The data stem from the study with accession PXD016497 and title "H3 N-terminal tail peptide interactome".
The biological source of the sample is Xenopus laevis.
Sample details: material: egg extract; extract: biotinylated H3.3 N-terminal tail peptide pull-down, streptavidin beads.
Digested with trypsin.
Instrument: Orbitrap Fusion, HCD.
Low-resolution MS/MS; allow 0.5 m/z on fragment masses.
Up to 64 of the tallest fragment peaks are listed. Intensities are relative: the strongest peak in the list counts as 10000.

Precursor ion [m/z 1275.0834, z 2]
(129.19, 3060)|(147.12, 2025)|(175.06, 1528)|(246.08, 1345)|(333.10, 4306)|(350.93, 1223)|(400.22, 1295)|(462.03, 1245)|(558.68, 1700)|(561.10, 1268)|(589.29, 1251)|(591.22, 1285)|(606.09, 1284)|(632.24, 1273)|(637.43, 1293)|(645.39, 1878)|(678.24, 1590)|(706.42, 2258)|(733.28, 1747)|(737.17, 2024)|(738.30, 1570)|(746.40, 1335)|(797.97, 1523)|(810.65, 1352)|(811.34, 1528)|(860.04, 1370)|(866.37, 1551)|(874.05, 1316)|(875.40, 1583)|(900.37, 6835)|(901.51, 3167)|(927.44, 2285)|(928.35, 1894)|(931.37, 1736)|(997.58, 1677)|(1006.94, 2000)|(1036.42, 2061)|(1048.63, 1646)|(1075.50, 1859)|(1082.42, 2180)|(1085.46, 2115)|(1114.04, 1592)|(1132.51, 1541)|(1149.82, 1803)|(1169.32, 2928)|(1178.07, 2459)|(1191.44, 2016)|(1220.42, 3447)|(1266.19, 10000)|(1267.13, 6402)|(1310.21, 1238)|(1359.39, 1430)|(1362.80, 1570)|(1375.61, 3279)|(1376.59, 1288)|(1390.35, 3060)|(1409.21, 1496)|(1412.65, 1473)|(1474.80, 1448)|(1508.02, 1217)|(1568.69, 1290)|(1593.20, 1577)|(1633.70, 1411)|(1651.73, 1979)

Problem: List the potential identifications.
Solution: ELREGSLDSTATDVFSYSEEGEK (confidence 99%)

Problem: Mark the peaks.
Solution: 129.19 (y1-18) | 147.12 (y1) | 333.10 (y3) | 591.22 (y5) | 645.39 (y11(2+)) | 678.24 (y6) | 811.34 (b15(2+)) | 900.37 (b8) | 901.51 (b8+i) | 928.35 (y8) | 1075.50 (y9) | 1266.19 (prec-18(2+)) | 1375.61 (b13) | 1376.59 (b13+i) | 1474.80 (b14)